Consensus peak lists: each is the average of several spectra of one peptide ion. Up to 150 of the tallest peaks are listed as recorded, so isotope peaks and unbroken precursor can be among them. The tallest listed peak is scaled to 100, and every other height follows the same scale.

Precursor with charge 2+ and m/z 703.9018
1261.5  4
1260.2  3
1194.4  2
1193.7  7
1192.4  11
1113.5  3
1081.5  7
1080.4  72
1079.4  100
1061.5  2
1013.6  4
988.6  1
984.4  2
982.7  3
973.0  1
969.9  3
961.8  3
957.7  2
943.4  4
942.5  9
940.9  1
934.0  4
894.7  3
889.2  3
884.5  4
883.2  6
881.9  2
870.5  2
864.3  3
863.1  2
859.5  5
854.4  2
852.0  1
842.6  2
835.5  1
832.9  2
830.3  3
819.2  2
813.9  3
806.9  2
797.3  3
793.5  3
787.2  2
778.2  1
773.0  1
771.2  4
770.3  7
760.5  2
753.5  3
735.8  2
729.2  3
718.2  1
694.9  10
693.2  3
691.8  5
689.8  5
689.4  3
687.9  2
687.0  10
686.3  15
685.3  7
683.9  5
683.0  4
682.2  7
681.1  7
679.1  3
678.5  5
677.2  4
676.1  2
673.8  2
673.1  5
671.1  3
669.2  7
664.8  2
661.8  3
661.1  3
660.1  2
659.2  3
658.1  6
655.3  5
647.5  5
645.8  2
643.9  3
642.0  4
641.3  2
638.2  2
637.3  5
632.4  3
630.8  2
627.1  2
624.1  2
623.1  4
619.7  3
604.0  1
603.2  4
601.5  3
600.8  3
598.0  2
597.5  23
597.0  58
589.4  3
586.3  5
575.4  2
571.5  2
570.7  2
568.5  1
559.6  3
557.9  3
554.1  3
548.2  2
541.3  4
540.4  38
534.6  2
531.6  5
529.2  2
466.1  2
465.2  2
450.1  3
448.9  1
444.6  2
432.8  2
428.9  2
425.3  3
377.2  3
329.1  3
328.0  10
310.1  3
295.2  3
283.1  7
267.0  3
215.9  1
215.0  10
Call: TLLPVLDTMLYK
Confidence in the match: 99%
Also possible: none
Elemental formula: C66H111N13O18S | Calculated monoisotopic mass: 1405.7891 Da | Backbone bonds with an ion: 6 of 11 | Source protein: Protein YibA (yibA, P0ADK6) | Residues: 252-263 | Protein's organism: Escherichia coli
Marked peaks:
554.1 y4
655.3 y5
770.3 y6
1079.4 y9
540.4 y9^2
1192.4 y10
597.0 y10^2
215.0 b2
328.0 b3
984.4 b9
1061.5 y9-H2O
694.9 parent-H2O^2
771.2 y6 isotope
1080.4 y9 isotope

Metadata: Source organism: Escherichia coli. Peptide fragmentation: CID. Fragments were measured at unit resolution, so match them within 0.5 m/z.